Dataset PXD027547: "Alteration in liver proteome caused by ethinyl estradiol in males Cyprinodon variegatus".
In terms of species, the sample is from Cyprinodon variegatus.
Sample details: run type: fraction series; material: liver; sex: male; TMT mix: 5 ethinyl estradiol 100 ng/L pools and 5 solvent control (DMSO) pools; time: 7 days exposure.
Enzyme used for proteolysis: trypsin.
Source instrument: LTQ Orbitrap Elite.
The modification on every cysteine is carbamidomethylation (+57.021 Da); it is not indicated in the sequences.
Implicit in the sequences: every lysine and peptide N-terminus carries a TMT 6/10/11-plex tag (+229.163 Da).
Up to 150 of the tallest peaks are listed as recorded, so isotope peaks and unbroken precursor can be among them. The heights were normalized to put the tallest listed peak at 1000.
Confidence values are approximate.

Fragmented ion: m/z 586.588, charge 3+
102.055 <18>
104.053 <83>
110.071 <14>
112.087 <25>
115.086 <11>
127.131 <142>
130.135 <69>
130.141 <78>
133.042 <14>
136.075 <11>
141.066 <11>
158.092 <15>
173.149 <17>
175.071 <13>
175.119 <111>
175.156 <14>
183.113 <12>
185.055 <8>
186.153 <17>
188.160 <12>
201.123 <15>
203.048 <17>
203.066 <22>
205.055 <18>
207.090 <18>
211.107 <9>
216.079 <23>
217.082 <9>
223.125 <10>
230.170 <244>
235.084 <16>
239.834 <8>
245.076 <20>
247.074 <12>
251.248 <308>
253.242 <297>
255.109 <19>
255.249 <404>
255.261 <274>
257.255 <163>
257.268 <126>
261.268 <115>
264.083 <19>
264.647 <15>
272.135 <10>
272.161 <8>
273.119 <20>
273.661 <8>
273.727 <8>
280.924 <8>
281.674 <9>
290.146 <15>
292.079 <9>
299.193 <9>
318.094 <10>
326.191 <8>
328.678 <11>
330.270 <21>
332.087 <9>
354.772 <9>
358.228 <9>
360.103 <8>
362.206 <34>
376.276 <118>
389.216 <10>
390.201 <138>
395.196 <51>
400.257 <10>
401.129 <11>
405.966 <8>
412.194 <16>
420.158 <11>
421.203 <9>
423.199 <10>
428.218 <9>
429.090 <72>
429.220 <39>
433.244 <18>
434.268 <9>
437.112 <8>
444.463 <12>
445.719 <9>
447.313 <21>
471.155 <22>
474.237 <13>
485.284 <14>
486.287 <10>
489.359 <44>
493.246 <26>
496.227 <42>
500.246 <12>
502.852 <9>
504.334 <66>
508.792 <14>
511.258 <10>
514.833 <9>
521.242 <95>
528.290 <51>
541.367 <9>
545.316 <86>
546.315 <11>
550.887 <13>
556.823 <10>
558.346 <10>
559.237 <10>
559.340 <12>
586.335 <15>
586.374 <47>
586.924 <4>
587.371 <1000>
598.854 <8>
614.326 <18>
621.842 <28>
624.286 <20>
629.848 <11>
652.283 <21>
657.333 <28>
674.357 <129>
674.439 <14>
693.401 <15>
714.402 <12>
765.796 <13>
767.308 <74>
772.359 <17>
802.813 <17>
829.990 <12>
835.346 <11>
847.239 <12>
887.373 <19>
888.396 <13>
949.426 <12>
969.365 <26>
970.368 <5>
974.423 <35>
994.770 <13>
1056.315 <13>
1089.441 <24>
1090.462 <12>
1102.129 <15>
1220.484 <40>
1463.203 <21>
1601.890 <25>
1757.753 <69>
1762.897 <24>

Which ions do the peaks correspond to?
E immonium 102.055
M immonium 104.053
R-17 immonium 112.087
reporter 127.131
reporter 130.135
reporter 130.141
C(cam) immonium 133.042
y1-17 158.092
y1 175.119
whole tag 230.170
y4-17^2 264.647
y2-18 272.135
y2-17 273.119
y2 290.146
DSD internal 318.094
y5-18^2 328.678
DDE internal 360.103
a1 362.206
b1 390.201
y6^2 395.196
y3-17 429.220
a2 493.246
y8^2 496.227
DEVR internal 500.246
b2 521.242
y4-17 528.290
y4 545.316
y4 isotope 546.315
a3 624.286
b3 652.283
y5-17 657.333
y5 674.357
b4 767.308
y6-17 772.359
b6 969.365
b6 isotope 970.368
y8-17 974.423
y9-17 1089.441
y10-17 1220.484
parent 1757.753

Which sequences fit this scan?
#1 CMMDSDDEVRDR 99%

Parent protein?
Coatomer subunit gamma (A0A3Q2E3N3), residues 395 to 406.

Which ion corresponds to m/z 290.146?
m/z 290.146, ion y2, the last 2 residues (DR), charge 1+.

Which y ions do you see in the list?
y1, y2, y4, y5, y6 and y8.